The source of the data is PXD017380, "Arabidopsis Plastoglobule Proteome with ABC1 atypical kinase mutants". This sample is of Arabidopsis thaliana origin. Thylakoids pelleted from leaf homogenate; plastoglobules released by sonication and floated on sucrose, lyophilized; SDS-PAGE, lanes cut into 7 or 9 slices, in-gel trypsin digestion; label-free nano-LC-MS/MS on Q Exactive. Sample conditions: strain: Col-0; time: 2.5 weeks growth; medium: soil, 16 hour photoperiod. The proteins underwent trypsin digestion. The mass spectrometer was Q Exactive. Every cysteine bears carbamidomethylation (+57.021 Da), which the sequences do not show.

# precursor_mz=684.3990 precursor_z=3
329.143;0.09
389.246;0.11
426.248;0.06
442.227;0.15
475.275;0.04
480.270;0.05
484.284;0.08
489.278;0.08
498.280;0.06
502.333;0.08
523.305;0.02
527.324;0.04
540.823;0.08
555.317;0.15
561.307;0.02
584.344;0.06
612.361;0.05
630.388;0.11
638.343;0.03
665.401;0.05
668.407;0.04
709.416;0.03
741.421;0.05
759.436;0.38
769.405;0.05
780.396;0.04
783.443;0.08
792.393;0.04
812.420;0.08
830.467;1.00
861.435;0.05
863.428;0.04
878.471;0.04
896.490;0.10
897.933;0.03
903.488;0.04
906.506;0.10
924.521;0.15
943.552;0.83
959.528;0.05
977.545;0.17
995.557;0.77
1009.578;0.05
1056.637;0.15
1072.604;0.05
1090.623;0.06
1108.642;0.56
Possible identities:
  VKGPLSTPGSAIIAEQLIEK	strong
Precursor error: +3.8 ppm
Intensity explained: 74%
Backbone bonds with an ion: 8 of 19
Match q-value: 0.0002
Protein match: Serine protease SPPA, chloroplastic (SPPA, Q9C9C0)
Precursor neutral mass: 2050.175 Da
Interpreted peaks:
329.143;0.09 = n/a
389.246;0.11 = y3
426.248;0.06 = n/a
442.227;0.15 = n/a
475.275;0.04 = n/a
480.270;0.05 = n/a
484.284;0.08 = int(EQLI)
489.278;0.08 = b11-H2O++
498.280;0.06 = b11++
502.333;0.08 = y4
523.305;0.02 = n/a
527.324;0.04 = n/a
540.823;0.08 = n/a
555.317;0.15 = n/a
561.307;0.02 = n/a
584.344;0.06 = n/a
612.361;0.05 = n/a
630.388;0.11 = y5
638.343;0.03 = n/a
665.401;0.05 = b7-H2O
668.407;0.04 = n/a
709.416;0.03 = n/a
741.421;0.05 = y6-H2O
759.436;0.38 = y6
769.405;0.05 = n/a
780.396;0.04 = n/a
783.443;0.08 = n/a
792.393;0.04 = n/a
812.420;0.08 = n/a
830.467;1.00 = y7
861.435;0.05 = n/a
863.428;0.04 = n/a
878.471;0.04 = n/a
896.490;0.10 = n/a
897.933;0.03 = n/a
903.488;0.04 = n/a
906.506;0.10 = b10-H2O
924.521;0.15 = b10
943.552;0.83 = y8
959.528;0.05 = n/a
977.545;0.17 = b11-H2O
995.557;0.77 = b11
1009.578;0.05 = n/a
1056.637;0.15 = y9
1072.604;0.05 = n/a
1090.623;0.06 = b12-H2O
1108.642;0.56 = b12